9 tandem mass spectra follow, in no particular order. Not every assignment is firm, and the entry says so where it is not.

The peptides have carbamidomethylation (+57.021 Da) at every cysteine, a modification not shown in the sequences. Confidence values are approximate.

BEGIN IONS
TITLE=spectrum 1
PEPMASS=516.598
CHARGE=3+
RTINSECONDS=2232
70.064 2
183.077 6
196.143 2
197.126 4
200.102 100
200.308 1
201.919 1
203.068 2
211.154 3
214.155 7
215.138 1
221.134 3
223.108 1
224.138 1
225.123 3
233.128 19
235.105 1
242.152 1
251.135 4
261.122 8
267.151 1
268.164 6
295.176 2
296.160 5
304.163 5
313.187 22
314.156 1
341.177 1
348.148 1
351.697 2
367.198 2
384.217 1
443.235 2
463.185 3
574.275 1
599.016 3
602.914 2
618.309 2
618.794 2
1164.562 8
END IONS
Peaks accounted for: y2+ +ER = 304.163; y5++ +ELR = 351.697; y9+ = 1164.562; y10++ +A = 618.309; b2+ +AQ = 200.102; b3+ +L = 313.187; y3-NH3+ = 443.235; y9-NH3++ = 574.275; b2-NH3+ = 183.077; b3-H2O+ = 295.176; b3-NH3+ = 296.160; b4-NH3+ = 367.198; int. QL-CO = 214.155; int. PY-CO = 233.128; int. QL = 242.152; int. PY = 261.122; int. PYSD = 463.185; Imm-P = 70.064
Likeliest peptide: AQLAPYSDELRER (90%)
Calculated mass: 1546.7740 Da
Bonds covered: 5 of 12
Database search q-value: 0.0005
Protein match: Apolipoprotein A-I (APOA1, A0ABI7YH13)

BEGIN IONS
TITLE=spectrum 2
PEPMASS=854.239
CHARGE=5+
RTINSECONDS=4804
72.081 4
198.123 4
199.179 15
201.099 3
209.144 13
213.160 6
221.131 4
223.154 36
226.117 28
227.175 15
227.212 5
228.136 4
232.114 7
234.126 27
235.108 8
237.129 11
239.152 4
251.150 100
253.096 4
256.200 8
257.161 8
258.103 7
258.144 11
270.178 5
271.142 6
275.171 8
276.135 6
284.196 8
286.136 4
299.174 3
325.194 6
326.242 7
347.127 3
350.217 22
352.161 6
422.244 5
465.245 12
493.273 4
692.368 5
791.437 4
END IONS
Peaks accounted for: y2+ +QK = 275.171; y3+ +F = 422.244; y4+ +A = 493.273; y6+ +QA = 692.368; y7+ +V = 791.437; b2+ +LH = 251.150; b3+ +V = 350.217; b4+ +D = 465.245; y2-H2O+ = 257.161; y2-NH3+ = 258.144; a2+ = 223.154; int. PQ-CO = 198.123; int. LL-CO = 199.179; int. VL = 213.160; int. PQ = 226.117; int. LL = 227.175; int. FQ = 276.135; int. LLG = 284.196; int. HVD = 352.161; Imm-V = 72.081
Likeliest peptide: LHVDPENFRLLGNVLVCVLAHHFGHDFNPQVQAAFQK (60%)

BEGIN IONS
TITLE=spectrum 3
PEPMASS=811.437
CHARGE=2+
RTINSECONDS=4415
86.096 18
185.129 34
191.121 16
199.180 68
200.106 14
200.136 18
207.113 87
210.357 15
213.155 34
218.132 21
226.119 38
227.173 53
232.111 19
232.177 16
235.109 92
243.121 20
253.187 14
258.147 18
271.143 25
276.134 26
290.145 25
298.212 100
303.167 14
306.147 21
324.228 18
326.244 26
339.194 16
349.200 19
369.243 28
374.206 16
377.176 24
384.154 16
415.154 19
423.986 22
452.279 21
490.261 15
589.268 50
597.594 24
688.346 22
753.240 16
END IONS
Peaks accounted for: y2+ +DR = 290.145; y5+ +GNQ = 589.268; b2+ +AL = 185.129; b3+ +L = 298.212; int. GNQD = 415.154; Imm-L/I = 86.096
Likeliest peptide: ALLAYAFALVGNQDR (90%)
Calculated mass: 1620.8624 Da
Bonds covered: 4 of 14
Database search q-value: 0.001
Protein match: Alpha-2-macroglobulin (A2M, A0ABI7YCN6)

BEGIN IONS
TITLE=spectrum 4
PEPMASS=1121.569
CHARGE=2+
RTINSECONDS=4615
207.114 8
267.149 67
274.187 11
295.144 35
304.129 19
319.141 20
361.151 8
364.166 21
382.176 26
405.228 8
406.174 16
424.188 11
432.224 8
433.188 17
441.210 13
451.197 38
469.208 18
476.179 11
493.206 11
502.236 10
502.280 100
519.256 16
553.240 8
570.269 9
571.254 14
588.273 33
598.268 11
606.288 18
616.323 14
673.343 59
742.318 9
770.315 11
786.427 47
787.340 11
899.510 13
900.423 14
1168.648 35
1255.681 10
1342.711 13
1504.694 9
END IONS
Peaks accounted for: y2+ +VR = 274.187; y3+ +M = 405.228; y4+ +P = 502.280; y5+ +N = 616.323; y6+ +G = 673.343; y7+ +L = 786.427; y8+ +I = 899.510; y11+ +PTA = 1168.648; y12+ +S = 1255.681; y13+ +S = 1342.711; b2+ +FF = 295.144; b3+ +S = 382.176; b4+ +S = 469.208; b7+ +FGN = 787.340; b8+ +L = 900.423; b3-H2O+ = 364.166; b4-H2O+ = 451.197; b5-H2O+ = 598.268; b7-NH3+ = 770.315; a2+ = 267.149; a4+ = 441.210; int. FGN = 319.141; int. SFGN = 406.174; int. FGNL = 432.224
Likeliest peptide: FFSSFGNLSSPTAILGNPMVR (99%)
Calculated mass: 2241.1252 Da
Bonds covered: 14 of 20
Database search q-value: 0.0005

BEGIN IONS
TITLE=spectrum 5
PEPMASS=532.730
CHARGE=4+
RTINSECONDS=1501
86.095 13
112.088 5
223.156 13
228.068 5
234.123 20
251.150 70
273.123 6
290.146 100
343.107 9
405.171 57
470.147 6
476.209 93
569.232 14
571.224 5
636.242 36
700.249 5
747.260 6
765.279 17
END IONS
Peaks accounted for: y2+ +DR = 290.146; y3+ +D = 405.171; y4+ +A = 476.209; y5+ +C = 636.242; y6+ +E = 765.279; b2+ +IH = 251.150; b9++ = 569.232; a2+ = 223.156; int. CHGD = 470.147; Imm-L/I = 86.095; Imm-R-NH3 = 112.088
Likeliest peptide: IHKECCHGDLLECADDR (90%)
Calculated mass: 2126.8932 Da
Bonds covered: 7 of 16
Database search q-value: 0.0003
Protein match: Albumin (ALB, P49064)

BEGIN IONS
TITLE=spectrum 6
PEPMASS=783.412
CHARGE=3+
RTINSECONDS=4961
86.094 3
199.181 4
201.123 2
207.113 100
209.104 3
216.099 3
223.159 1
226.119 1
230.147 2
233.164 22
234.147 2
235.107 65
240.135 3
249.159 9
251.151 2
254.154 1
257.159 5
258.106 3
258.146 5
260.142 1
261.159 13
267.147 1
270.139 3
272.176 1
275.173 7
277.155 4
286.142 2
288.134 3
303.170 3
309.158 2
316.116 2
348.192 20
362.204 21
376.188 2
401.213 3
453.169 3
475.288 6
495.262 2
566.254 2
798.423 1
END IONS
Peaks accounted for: y2+ +QK = 275.173; y3+ +S = 362.204; y4+ +L = 475.288; b2+ +AY = 235.107; b3+ +I = 348.192; b4+ +F = 495.262; y2-H2O+ = 257.159; y2-NH3+ = 258.146; a2+ = 207.113; int. LS = 201.123; int. AH = 209.104; int. SQ = 216.099; int. IF-CO = 233.164; int. YI-CO = 249.159; int. HI = 251.151; int. TW-CO = 260.142; int. IF = 261.159; int. YI = 277.155; int. TW = 288.134; int. DEA = 316.116; int. FID = 376.188
Likeliest peptide: AYIFIDEAHITQALTWLSQK (90%)
Calculated mass: 2347.2212 Da
Bonds covered: 6 of 19
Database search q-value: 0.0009
Protein match: Alpha-2-macroglobulin (A2M, A0ABI7YCN6)

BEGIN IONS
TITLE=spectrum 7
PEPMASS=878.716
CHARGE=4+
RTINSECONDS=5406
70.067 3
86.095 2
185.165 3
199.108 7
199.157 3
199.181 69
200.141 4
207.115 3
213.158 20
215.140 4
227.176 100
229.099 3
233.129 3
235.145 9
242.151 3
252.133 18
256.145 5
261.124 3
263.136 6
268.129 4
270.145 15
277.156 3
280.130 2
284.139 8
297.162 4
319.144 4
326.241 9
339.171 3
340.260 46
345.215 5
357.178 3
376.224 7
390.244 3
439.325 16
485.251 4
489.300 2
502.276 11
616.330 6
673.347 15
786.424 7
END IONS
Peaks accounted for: y4+ = 502.276; y5+ +N = 616.330; y6+ +G = 673.347; y7+ +L = 786.424; b2+ +LL = 227.176; b3+ +I = 340.260; b4+ +V = 439.325; y4-NH3+ = 485.251; a2+ = 199.181; int. IV-CO = 185.165; int. PT = 199.108; int. IV = 213.158; int. PM = 229.099; int. YP-CO = 233.129; int. PTA-H2O = 252.133; int. PW-CO = 256.145; int. YP = 261.124; int. PTA = 270.145; int. PW = 284.139; int. SPTA = 357.178; int. IVY = 376.224; Imm-P = 70.067; Imm-L/I = 86.095
Likeliest peptide: LLIVYPWTQRFFSSFGNLSSPTAILGNPMVR (60%)

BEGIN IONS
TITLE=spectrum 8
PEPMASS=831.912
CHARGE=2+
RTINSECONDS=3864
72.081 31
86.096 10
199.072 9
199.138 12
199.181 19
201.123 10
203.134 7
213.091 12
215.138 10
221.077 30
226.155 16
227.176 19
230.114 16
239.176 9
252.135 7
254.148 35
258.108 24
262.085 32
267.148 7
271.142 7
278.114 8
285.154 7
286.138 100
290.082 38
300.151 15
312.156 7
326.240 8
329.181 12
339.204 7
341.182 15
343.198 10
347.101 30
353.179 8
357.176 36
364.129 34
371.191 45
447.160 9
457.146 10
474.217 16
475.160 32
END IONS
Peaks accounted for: b2+ +CE = 290.082; b3+ +G = 347.101; b4+ +Q = 475.160; b4-H2O+ = 457.146; a2+ = 262.085; int. GQV = 285.154; int. VPD = 312.156; Imm-V = 72.081; Imm-L/I = 86.096
Likeliest peptide: CEGQVPDVTFELLR (60%)

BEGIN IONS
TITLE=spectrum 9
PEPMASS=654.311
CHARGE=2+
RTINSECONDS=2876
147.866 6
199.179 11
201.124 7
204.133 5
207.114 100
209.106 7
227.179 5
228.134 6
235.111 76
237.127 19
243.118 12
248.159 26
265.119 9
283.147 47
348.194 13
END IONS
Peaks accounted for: y2+ +TK = 248.159; b2+ +YA = 235.111; b3+ +L = 348.194; a2+ = 207.114
Likeliest peptide: YALYDASFETK (45%)

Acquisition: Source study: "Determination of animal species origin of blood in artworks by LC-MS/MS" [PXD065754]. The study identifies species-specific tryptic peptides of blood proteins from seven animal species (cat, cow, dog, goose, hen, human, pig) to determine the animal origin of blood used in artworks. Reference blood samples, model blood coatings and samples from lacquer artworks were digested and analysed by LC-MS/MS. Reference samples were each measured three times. The peptides come from proteins digested with trypsin. Source instrument: timsTOF HT.